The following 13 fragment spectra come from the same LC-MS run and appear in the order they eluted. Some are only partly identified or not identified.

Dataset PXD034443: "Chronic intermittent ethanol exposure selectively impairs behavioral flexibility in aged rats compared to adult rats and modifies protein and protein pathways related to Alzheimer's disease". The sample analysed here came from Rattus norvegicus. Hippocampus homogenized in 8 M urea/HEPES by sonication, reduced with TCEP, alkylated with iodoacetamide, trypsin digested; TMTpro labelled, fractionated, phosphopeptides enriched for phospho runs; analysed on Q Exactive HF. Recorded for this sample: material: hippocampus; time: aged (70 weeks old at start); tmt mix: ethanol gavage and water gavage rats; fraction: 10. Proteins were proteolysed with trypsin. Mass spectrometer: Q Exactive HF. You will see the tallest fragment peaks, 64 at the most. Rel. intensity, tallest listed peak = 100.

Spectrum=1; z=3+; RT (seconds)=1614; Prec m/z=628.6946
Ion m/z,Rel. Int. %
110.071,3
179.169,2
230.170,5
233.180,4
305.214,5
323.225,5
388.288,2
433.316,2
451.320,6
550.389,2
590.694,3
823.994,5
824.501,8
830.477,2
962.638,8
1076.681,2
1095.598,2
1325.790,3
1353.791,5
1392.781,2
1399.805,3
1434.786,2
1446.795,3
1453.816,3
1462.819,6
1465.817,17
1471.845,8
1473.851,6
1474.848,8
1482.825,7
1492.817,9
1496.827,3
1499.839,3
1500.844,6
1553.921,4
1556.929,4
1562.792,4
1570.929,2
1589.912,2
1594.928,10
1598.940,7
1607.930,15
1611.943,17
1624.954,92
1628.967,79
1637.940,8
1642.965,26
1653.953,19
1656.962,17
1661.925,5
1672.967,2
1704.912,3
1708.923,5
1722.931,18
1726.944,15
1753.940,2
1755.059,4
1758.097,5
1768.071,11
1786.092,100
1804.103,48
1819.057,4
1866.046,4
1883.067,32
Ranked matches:
- (tmtpro)-RK(tmtpro)S(ph)NC(cam)VK(tmtpro): 90%
Peak identities: 305.214 intact tag, 433.316 a1, 451.320 y1, 550.389 y2, 962.638 b3-H3PO4, 1076.681 b4-H3PO4, 1325.790 y6-H3PO4

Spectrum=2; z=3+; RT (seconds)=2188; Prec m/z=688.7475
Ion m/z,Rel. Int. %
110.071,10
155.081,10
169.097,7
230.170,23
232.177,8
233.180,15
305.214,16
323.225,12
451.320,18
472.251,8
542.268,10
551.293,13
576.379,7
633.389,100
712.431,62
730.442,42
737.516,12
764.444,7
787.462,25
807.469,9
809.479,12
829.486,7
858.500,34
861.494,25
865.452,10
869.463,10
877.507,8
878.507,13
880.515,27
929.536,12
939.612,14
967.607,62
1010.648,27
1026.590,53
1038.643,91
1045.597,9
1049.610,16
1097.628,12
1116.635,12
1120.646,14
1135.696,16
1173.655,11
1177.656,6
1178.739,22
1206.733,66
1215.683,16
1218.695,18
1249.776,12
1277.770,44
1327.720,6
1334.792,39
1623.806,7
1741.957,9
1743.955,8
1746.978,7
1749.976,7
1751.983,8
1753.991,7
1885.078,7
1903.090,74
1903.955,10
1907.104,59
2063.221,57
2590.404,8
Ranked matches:
- (tmtpro)-K(tmtpro)TEAPAAGPE(-h2o)AK(tmtpro): 85%
Peak identities: 155.081 internal GP, 169.097 internal AP, 305.214 intact tag, 451.320 y1, 633.389 y3, 712.431 y4-H2O, 730.442 y4, 737.516 b1, 787.462 y5, 858.500 y6, 929.536 y7, 939.612 a3, 967.607 b3, 1010.648 a4, 1026.590 y8, 1038.643 b4, 1097.628 y9, 1135.696 b5, 1178.739 a6, 1206.733 b6, 1249.776 a7, 1277.770 b7, 1327.720 y11, 1334.792 b8

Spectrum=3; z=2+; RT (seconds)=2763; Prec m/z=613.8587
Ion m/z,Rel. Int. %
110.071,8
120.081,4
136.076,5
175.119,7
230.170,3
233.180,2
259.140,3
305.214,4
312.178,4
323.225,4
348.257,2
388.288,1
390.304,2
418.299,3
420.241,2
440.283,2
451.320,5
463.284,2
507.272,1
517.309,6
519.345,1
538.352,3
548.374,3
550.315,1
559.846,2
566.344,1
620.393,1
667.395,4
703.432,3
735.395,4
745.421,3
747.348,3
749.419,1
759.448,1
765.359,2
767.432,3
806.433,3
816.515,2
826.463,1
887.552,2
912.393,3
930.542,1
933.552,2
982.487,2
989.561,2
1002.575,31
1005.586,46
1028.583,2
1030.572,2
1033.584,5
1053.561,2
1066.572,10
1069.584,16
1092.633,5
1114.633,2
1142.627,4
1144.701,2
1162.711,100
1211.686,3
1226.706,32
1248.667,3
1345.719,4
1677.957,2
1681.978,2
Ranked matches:
- (tmtpro)-LTTM(ox)LATR: 70%
Peak identities: 175.119 y1, 259.140 y2-NH3, 305.214 intact tag, 390.304 a1, 418.299 b1, 519.345 b2, 620.393 b3, 703.432 b4-CH4SO, 745.421 y7-CH4SO, 749.419 b4-H2O, 767.432 b4, 816.515 b5-CH4SO, 887.552 b6-CH4SO, 1226.706 precursor

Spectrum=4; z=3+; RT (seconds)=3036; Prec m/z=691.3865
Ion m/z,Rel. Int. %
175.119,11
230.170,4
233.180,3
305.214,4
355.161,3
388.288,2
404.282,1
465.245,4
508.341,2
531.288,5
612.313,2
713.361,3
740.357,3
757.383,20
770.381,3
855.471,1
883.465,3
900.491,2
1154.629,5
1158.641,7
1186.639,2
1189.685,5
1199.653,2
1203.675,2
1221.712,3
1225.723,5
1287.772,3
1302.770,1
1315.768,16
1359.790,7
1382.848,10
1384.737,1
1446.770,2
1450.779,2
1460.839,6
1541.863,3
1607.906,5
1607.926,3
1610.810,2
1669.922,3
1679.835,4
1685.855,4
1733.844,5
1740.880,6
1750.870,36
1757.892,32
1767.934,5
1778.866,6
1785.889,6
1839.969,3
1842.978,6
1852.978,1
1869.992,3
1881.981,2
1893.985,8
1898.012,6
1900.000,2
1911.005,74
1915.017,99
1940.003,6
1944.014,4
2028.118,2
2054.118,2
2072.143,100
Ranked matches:
- (tmtpro)-C(cam)FTGLK(tmtpro)PEQVER: 99%
Peak identities: 175.119 y1, 305.214 intact tag, 465.245 b1, 531.288 y4, 612.313 b2, 713.361 b3, 740.357 y6-NH3, 757.383 y6, 770.381 b4, 855.471 a5, 883.465 b5, 1189.685 y7, 1287.772 a6, 1302.770 y8, 1315.768 b6, 1359.790 y9, 1460.839 y10, 1541.863 b8, 1607.906 y11, 1669.922 b9, 2072.143 precursor

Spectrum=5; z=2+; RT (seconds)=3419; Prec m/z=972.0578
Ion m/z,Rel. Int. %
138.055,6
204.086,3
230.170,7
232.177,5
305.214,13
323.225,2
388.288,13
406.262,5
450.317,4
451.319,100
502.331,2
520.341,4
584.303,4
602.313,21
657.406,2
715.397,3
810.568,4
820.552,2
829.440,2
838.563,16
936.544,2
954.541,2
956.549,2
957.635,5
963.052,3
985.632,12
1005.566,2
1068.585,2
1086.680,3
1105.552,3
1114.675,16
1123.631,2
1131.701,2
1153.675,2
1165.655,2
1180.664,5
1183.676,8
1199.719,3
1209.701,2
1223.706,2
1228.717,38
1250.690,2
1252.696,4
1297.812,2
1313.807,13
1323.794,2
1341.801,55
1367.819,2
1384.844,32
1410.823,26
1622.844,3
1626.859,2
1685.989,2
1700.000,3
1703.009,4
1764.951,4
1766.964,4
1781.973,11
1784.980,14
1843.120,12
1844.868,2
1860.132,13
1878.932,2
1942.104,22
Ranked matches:
- (tmtpro)-TK(tmtpro)FENLC(triox)K(tmtpro): 90%
Peak identities: 305.214 intact tag, 406.262 b1, 451.319 y1, 584.303 y2-H2O, 602.313 y2, 715.397 y3, 810.568 a2, 820.552 b2-H2O, 829.440 y4, 838.563 b2, 957.635 a3, 963.052 precursor-H2O^2, 985.632 b3, 1086.680 a4, 1105.552 y6, 1114.675 b4, 1228.717 b5, 1313.807 a6, 1323.794 b6-H2O, 1341.801 b6

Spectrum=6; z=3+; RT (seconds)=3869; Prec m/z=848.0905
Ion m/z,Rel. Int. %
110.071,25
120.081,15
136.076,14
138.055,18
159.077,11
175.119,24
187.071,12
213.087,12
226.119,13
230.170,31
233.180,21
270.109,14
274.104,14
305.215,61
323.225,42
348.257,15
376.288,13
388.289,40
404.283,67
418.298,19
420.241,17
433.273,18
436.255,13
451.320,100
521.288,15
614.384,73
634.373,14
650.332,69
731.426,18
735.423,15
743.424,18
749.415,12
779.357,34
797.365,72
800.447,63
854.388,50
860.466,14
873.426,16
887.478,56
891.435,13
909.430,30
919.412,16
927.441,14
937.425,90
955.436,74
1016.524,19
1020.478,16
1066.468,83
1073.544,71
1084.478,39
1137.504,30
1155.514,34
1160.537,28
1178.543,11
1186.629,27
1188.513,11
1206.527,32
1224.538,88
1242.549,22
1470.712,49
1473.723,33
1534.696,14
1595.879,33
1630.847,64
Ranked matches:
- (tmtpro)-DTEM(ox)GTEASILGESGEYK(tmtpro) isolated at M+1: 99%
Peak identities: 136.076 Imm-Y, 159.077 internal GT, 187.071 internal GE, 274.104 internal GES, 305.215 intact tag, 420.241 b1, 451.320 y1, 521.288 b2, 614.384 y2, 650.332 b3, 743.424 y3, 779.357 b4-H2O, 797.365 b4, 800.447 y4, 854.388 b5, 887.478 y5, 891.435 b6-CH4SO, 927.441 a6, 937.425 b6-H2O, 955.436 b6, 1016.524 y6, 1020.478 b7-CH4SO, 1066.468 b7-H2O, 1073.544 y7, 1084.478 b7, 1137.504 b8-H2O, 1155.514 b8, 1178.543 b9-CH4SO, 1186.629 y8, 1224.538 b9-H2O, 1242.549 b9

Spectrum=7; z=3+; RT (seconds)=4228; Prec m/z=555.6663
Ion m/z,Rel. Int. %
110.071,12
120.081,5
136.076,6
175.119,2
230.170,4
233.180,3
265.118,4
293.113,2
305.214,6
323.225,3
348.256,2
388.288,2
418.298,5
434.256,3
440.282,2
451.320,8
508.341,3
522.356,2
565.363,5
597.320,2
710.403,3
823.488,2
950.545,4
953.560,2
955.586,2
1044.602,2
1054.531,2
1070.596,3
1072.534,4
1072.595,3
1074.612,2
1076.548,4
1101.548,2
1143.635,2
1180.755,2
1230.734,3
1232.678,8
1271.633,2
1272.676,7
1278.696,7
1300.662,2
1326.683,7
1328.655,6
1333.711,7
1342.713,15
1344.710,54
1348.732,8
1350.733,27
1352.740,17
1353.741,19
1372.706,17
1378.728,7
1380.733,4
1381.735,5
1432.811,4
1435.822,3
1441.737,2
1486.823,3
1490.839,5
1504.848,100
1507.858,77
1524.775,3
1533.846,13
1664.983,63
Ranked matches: no peptide assigned

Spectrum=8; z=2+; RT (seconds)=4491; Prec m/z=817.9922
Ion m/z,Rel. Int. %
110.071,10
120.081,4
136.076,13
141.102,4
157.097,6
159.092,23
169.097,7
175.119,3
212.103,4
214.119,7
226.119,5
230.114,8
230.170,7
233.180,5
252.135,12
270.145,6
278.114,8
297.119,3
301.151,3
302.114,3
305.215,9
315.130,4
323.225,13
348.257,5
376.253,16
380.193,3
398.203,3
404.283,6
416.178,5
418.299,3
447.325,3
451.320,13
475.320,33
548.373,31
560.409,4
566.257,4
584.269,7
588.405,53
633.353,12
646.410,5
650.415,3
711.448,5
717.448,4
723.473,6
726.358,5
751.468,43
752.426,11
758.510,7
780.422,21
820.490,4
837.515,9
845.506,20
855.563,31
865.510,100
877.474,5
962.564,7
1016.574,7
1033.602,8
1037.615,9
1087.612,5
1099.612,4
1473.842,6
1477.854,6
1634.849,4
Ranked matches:
- (tmtpro)-VN(deam)NFPPLPK(tmtpro): 55%
- (tmtpro)-VNN(deam)FPPLPK(tmtpro): 45%
Too few site-determining ions to place the modification firmly.
Peak identities for the leading candidate: 120.081 Imm-F, 305.215 intact tag, 404.283 b1, 451.320 y1, 548.373 y2, 633.353 b3, 752.426 a4, 758.510 y4, 780.422 b4, 855.563 y5, 877.474 b5, 1087.612 b7

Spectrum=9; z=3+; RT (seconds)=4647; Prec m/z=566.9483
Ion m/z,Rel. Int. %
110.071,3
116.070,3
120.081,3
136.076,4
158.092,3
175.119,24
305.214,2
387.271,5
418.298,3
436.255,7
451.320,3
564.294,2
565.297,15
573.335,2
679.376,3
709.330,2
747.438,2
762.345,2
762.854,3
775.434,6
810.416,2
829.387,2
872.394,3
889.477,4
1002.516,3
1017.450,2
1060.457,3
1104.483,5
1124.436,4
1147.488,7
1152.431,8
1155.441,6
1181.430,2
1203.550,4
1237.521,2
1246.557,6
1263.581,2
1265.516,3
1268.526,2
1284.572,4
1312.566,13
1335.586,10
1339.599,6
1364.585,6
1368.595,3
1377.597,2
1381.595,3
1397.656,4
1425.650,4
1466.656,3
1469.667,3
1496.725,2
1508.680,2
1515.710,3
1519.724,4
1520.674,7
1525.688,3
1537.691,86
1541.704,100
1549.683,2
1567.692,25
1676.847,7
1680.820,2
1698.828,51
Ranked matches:
- (tmtpro)-MVSGMYMGELVR plus a sodium ion in place of a proton (+21.982 Da), site not determined: 90%
Peak identities: 136.076 Imm-Y, 158.092 y1-NH3, 175.119 y1, 305.214 intact tag, 387.271 y3, 436.255 b1, 679.376 b4, 709.330 y6-NH3, 810.416 b5, 872.394 y7-NH3, 1060.457 y9-NH3, 1147.488 y10-NH3, 1246.557 y11-NH3, 1263.581 y11, 1284.572 a9, 1312.566 b9, 1397.656 a10, 1425.650 b10, 1698.828 precursor

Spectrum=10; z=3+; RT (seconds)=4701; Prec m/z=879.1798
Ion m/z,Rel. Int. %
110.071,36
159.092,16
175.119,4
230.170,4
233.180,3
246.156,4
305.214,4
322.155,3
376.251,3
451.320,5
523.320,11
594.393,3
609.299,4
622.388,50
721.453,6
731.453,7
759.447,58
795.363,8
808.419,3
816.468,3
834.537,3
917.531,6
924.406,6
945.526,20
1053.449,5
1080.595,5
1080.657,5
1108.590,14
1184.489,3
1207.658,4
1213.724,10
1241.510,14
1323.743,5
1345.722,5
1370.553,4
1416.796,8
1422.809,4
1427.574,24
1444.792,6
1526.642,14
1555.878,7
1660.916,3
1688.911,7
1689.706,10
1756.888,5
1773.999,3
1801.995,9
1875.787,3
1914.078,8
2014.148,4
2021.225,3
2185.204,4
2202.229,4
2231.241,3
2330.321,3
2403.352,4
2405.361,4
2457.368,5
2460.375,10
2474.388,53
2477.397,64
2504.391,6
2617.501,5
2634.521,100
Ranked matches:
- (tmtpro)-VK(tmtpro)EDENVPFLLVGNK(tmtpro) with a sodium ion in place of a proton (+21.982 Da) (unlocalised): 90%
Peak identities: 305.214 intact tag, 451.320 y1, 622.388 y3, 721.453 y4, 834.537 y5, 1080.657 b4, 1345.722 b6, 1416.796 a7, 1444.792 b7, 1555.878 y11, 1660.916 a9, 1688.911 b9, 1773.999 a10, 1801.995 b10, 2014.148 b12, 2185.204 b14

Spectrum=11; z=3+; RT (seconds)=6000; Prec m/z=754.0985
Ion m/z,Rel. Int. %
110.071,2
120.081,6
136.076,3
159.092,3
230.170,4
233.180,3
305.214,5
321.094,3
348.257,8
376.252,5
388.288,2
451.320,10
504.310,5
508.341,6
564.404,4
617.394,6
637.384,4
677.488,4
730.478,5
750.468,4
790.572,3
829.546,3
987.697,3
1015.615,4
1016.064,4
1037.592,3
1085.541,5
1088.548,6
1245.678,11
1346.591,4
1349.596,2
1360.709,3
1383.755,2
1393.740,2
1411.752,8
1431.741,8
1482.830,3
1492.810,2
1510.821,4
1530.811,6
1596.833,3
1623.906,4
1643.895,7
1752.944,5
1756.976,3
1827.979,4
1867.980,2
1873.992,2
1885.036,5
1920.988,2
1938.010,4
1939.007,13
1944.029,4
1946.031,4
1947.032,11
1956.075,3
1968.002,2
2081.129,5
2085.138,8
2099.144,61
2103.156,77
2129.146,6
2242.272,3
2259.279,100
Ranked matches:
- (tmtpro)-AQILVADTWSVLEGK(tmtpro) and a sodium ion in place of a proton (+21.982 Da), position not fixed by the fragments: 90%
Peak identities: 159.092 Imm-W, 305.214 intact tag, 348.257 a1, 376.252 b1, 451.320 y1, 504.310 b2, 508.341 y2, 617.394 b3, 637.384 y3, 730.478 b4, 750.468 y4, 829.546 b5, 1037.592 b7, 1360.709 y9, 1383.755 a10, 1393.740 b10-H2O, 1411.752 b10, 1431.741 y10, 1482.830 a11, 1492.810 b11-H2O, 1510.821 b11, 1530.811 y11, 1623.906 b12, 1643.895 y12, 1752.944 b13, 1756.976 y13, 1885.036 y14

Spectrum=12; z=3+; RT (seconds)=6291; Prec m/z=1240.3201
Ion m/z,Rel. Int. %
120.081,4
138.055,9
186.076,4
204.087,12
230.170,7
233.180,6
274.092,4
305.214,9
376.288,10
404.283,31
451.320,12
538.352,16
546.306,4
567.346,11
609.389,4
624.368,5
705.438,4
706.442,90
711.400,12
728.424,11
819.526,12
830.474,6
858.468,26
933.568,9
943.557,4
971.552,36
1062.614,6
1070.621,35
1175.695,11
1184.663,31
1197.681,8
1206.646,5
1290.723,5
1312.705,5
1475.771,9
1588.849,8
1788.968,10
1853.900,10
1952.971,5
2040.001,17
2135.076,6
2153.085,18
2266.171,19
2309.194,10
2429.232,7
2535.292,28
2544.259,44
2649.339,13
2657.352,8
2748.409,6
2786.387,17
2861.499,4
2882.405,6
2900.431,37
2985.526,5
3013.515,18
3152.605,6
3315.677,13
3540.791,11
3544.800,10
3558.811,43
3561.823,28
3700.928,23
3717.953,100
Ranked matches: unassigned

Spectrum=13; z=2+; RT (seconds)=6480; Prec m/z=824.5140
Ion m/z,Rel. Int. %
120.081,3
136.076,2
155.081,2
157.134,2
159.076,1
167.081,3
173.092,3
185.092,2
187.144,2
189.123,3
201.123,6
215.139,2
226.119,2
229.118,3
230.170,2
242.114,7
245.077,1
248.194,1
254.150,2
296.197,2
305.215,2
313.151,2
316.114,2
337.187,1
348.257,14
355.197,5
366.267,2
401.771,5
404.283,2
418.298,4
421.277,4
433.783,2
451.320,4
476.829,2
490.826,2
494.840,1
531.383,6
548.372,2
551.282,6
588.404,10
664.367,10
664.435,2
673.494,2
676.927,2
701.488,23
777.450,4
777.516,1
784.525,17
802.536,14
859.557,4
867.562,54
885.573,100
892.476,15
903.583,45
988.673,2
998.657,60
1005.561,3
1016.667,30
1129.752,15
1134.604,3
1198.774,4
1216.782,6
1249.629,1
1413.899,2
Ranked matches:
- (tmtpro)-LLGLTTILSATALG: 99%
Peak identities: 155.081 internal AT-H2O, 159.076 internal SA, 173.092 internal AT, 187.144 internal LT-CO, 189.123 y2, 201.123 internal LS, 215.139 internal LT, 305.215 intact tag, 418.298 b1, 531.383 b2, 588.404 b3, 673.494 a4, 701.488 b4, 784.525 b5-H2O, 802.536 b5, 885.573 b6-H2O, 903.583 b6, 988.673 a7, 998.657 b7-H2O, 1016.667 b7, 1129.752 b8, 1198.774 b9-H2O, 1216.782 b9